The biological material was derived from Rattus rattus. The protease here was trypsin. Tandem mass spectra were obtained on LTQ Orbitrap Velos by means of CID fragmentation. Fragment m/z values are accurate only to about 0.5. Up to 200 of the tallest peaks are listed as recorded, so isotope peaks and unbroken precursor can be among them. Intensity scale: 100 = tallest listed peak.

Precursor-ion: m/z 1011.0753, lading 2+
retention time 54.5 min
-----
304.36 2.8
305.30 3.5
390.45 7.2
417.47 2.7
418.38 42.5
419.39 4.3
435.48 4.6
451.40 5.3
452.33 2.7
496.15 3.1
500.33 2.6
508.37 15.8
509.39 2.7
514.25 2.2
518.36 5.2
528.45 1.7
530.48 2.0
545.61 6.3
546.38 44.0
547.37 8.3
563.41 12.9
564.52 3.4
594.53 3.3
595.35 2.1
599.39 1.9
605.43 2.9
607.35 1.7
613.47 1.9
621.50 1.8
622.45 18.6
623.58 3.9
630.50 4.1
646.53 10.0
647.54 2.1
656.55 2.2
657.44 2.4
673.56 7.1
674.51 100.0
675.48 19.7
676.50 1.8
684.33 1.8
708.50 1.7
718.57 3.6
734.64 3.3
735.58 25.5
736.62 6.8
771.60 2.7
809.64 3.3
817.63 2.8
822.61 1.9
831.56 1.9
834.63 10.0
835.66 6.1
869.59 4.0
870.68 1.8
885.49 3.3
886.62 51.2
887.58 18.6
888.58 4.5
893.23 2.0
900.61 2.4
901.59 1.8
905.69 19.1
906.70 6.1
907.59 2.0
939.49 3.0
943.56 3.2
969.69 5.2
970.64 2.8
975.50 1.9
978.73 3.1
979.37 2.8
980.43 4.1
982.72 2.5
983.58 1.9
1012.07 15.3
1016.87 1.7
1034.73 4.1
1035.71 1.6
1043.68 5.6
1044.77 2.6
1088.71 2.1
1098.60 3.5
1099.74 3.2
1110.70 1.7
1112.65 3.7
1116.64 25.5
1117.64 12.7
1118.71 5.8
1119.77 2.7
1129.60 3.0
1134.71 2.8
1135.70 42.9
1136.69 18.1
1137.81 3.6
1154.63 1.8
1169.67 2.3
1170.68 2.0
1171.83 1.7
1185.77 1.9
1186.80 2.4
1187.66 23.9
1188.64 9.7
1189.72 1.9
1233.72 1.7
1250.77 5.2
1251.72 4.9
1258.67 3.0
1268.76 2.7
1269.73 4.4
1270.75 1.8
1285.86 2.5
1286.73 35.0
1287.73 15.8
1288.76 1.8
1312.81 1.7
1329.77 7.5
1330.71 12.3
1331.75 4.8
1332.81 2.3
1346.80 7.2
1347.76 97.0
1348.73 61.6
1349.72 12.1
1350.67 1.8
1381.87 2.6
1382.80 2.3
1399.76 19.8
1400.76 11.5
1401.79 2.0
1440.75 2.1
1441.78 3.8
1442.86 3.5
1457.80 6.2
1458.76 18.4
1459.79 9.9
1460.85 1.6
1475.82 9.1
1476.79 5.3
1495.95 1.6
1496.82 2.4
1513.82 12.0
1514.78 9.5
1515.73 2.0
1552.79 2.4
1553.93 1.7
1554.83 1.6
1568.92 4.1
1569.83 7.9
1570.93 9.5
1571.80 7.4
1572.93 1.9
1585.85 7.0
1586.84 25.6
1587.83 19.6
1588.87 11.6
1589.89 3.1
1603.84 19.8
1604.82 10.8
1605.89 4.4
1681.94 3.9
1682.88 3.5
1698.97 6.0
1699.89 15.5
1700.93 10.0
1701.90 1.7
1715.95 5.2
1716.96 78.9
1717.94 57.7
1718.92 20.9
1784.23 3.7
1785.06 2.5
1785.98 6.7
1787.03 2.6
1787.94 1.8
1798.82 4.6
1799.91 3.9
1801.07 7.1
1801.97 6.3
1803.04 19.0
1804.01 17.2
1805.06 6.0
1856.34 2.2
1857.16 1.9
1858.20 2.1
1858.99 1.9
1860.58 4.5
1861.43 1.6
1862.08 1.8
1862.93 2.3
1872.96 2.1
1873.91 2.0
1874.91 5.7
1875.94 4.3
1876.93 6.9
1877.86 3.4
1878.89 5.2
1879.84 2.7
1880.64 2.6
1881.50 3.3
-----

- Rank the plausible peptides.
  (itraq8)-LQQPDTEAVLNGK(itraq8) (near certain)

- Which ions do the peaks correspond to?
  b1+ 418.38, b1+ M+1 419.39, y1+ 451.40, y2+ 508.37, y2+ M+1 509.39, a2+ 518.36, b2+ 546.38, b2+ M+1 547.37, y3-NH3+ 605.43, y3+ 622.45, y3+ M+1 623.58, a3+ 646.53, b3-NH3+ 657.44, b3+ 674.51, b3+ M+1 675.48, y4+ 735.58, y4+ M+1 736.62, b4+ 771.60, y5+ 834.63, y5+ M+1 835.66, b5-NH3+ 869.59, b5-NH3+ M+1 870.68, b5+ 886.62, b5+ M+1 887.58, y6+ 905.69, y6+ M+1 906.70, y7+ 1034.73, y7+ M+1 1035.71, b7-H2O+ 1098.60, b7+ 1116.64, b7+ M+1 1117.64, y8+ 1135.70, y8+ M+1 1136.69, b8-H2O+ 1169.67, b8+ 1187.66, b8+ M+1 1188.64, y9+ 1250.77, y9+ M+1 1251.72, b9-H2O+ 1268.76, b9-NH3+ 1269.73, b9-NH3+ M+1 1270.75, b9+ 1286.73, b9+ M+1 1287.73, y10-H2O+ 1329.77, y10-NH3+ 1330.71, y10-NH3+ M+1 1331.75, y10+ 1347.76, y10+ M+1 1348.73, b10-H2O+ 1381.87, b10+ 1399.76, b10+ M+1 1400.76, y11-H2O+ 1457.80, y11-NH3+ 1458.76, y11-NH3+ M+1 1459.79, y11+ 1475.82, y11+ M+1 1476.79, b11-NH3+ 1496.82, b11+ 1513.82, b11+ M+1 1514.78, b12-H2O+ 1552.79, b12+ 1570.93, b12+ M+1 1571.80, y12-H2O+ 1585.85, y12-NH3+ 1586.84, y12-NH3+ M+1 1587.83, y12+ 1603.84, y12+ M+1 1604.82

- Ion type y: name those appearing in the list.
  y1, y2, y3, y4, y5, y6, y7, y8, y9, y10, y11 and y12.

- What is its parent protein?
  Methylosome subunit pICln (Clns1a, Q04753, Rattus norvegicus), residues 18 to 30.